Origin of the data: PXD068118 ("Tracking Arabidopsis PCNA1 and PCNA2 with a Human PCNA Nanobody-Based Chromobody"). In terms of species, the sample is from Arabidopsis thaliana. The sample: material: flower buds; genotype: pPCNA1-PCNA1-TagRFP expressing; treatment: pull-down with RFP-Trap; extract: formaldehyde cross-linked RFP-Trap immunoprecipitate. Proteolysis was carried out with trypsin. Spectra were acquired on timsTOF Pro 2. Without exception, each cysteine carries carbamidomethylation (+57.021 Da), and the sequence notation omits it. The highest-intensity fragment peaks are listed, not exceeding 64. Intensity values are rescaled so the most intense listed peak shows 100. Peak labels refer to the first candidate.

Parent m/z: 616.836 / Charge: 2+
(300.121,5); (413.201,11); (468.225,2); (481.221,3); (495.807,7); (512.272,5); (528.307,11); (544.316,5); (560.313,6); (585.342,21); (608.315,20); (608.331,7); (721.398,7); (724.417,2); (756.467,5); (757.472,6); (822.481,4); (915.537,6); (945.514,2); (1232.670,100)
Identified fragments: 608.315 is y5+; 721.398 is y6+ +L; 560.313 is y10++; 300.121 is b3+ +[+42.0106]-AEG; 413.201 is b4+ +L; 512.272 is b5+ +V; 544.316 is y5-CH4SO+; 756.467 is y7-CH4SO+; 915.537 is y8-H2O+; 608.331 is p-NH3++; 1232.670 is p+
Plausible peptides:
* [+42.0106]-AEGLVLKGTM[+15.9949]R [very strong]
Modifications: acetylation on the N-terminus and oxidation on M10 | Elemental formula: C52H93N15O17S | Share of listed intensity explained: 75% | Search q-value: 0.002 | From protein: Small ribosomal subunit protein RACK1z (RACK1A, O24456) | Position in protein: 2-12 | Protein's organism: Arabidopsis thaliana | Order not shown by the fragments: E2-G3, K7-R11